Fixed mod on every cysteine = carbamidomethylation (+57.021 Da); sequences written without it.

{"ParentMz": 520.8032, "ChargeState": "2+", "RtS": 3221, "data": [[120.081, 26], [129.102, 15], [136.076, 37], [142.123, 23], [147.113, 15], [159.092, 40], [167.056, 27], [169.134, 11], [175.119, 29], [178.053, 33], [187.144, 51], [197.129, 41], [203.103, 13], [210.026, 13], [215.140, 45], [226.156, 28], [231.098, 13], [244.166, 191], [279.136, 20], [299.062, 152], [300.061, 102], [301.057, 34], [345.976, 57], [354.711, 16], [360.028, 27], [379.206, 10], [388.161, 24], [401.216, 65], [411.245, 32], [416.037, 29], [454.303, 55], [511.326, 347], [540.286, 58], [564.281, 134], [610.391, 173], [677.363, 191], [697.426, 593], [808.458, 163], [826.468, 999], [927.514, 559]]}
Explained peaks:
- y1 +K, 147.11
- y2 +P, 244.17
- y4 +PL, 454.30
- y5 +G, 511.33
- y6 +V, 610.39
- y7 +S, 697.43
- y8 +E, 826.47
- y9 +T, 927.51
- b2 +LT, 215.14
- y1-H2O, 129.10
- y2-H2O, 226.16
- y8-H2O, 808.46
- b2-H2O, 197.13
- a2, 187.14
- internal TE-CO, 203.10
- internal TE, 231.10
Candidates, best first:
1. LTESVGPLPK (prob. 99%)
Explained intensity: 74% | Bonds covered: 8 of 9 | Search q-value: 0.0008 | From protein: Lumican (LUM, P51884) | Residues: 128-137 | Stretches of unproven order: P7-L8

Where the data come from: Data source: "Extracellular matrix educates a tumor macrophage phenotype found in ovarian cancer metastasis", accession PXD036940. Source organism: Homo sapiens. Experimental condition: clinical group: ovarian cancer metastasis; extract: ECM enrichment, urea solubilization, trypsin digest. The protease here was trypsin. Spectrometer: Q Exactive.